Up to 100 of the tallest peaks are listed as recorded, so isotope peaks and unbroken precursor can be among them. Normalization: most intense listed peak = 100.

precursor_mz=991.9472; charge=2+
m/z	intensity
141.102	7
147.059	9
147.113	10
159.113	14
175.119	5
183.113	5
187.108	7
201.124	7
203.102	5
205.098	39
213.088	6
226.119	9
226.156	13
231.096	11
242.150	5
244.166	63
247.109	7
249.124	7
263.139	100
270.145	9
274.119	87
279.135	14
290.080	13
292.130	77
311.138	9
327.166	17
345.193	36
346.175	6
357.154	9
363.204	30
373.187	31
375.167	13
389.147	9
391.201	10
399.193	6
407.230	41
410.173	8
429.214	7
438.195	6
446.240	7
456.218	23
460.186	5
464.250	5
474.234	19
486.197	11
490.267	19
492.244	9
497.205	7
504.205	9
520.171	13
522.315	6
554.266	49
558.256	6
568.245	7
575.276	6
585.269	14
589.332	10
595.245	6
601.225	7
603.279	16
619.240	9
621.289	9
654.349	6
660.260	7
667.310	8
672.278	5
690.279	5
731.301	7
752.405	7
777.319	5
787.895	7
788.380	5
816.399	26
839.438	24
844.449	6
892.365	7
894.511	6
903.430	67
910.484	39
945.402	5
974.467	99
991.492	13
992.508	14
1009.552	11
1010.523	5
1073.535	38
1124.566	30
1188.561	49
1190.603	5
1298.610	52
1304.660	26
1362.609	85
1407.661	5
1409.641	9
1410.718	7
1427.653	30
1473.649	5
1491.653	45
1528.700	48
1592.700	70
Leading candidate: FGSVTEC[Propionamide]DVASYVM[Oxidation]YPK
Confidence: strong, 90%
Alternatives: nothing close
Theoretical neutral mass: 1981.8802 Da
Precursor mass error: -0.2 ppm
Share of listed intensity explained: 73%
Backbone bonds with an ion: 14 of 16
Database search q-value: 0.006
Source protein: Pyruvate carboxylase (SMACR_05967, A0A8S8ZUM7)
Location: 968-984
Taxon: Sordaria macrospora
Measured neutral mass: 1981.880 Da
Peak assignments: 147.113 [y1], 159.113 [SV-28 internal], 183.113 [VT-18 internal], 187.108 [SV internal], 201.124 [VT internal], 203.102 [TE-28 internal], 205.098 [b2], 213.088 [TE-18 internal], 226.156 [y2-18], 231.096 [TE internal], 244.166 [y2], 247.109 [VM[Oxidation] internal], 263.139 [YV internal], 274.119 [b3-18], 290.080 [C[Propionamide]D internal], 292.130 [b3], 363.204 [a4], 373.187 [b4-18], 389.147 [C[Propionamide]DV internal], 391.201 [b4], 407.230 [y3], 410.173 [YVM[Oxidation] internal], 460.186 [C[Propionamide]DVA internal], 464.250 [a5], 474.234 [b5-18], 490.267 [y4-64], 492.244 [b5], 497.205 [SYVM[Oxidation] internal], 520.171 [TEC[Propionamide]D internal], 554.266 [y4], 589.332 [y5-64], 603.279 [b6-18], 621.289 [b6], 777.319 [b7-18], 816.399 [y6], 903.430 [y7], 974.467 [y8], 1073.535 [y9], 1124.566 [y10-64], 1188.561 [y10], 1298.610 [y11-64], 1362.609 [y11], 1427.653 [y12-64], 1473.649 [y12-18], 1491.653 [y12], 1528.700 [y13-64], 1592.700 [y13]

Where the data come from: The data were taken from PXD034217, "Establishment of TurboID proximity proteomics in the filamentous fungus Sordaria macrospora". The material is from Sordaria macrospora. Experimental condition: material: mycelium; medium: Sordaria Westergaard's medium with 50 nM biotin and 40 mg/L arginine; time: 4 days growth; treatment: biotin boost 10 µM, 30 min; extract: biotin affinity purification (Strep-Tactin). Enzyme: trypsin. Acquisition was done on Q Exactive HF. The peak lists were processed by MaxQuant, which moves fragments of known charge to their 1+ m/z.